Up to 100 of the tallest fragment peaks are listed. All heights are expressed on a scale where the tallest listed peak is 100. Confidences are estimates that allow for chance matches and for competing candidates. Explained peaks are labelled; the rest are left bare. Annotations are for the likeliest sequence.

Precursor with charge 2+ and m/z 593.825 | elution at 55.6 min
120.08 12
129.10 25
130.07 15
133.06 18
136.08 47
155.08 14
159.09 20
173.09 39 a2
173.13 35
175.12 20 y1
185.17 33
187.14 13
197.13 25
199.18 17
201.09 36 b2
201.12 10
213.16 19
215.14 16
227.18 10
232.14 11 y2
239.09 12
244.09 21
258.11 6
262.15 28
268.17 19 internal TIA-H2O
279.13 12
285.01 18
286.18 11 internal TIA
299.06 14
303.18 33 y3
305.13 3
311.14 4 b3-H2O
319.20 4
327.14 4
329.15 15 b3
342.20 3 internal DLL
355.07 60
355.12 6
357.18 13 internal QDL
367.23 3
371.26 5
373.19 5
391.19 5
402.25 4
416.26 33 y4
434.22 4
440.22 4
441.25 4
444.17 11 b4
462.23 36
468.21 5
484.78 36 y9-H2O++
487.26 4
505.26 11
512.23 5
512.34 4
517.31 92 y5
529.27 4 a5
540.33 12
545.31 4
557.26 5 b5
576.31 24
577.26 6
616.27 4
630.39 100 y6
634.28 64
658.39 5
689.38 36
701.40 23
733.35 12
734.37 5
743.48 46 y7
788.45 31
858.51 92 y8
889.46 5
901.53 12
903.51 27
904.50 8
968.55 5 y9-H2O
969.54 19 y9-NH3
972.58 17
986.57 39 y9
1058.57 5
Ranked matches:
1. AEQDLLTIAGR 0.99
PTMs: none
Intensity explained: 43%
Backbone bonds with an ion: 9 of 10
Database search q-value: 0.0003
Measured neutral mass: 1185.635 Da

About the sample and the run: enzyme=trypsin. Spectra from Q Exactive, fragmentation method HCD.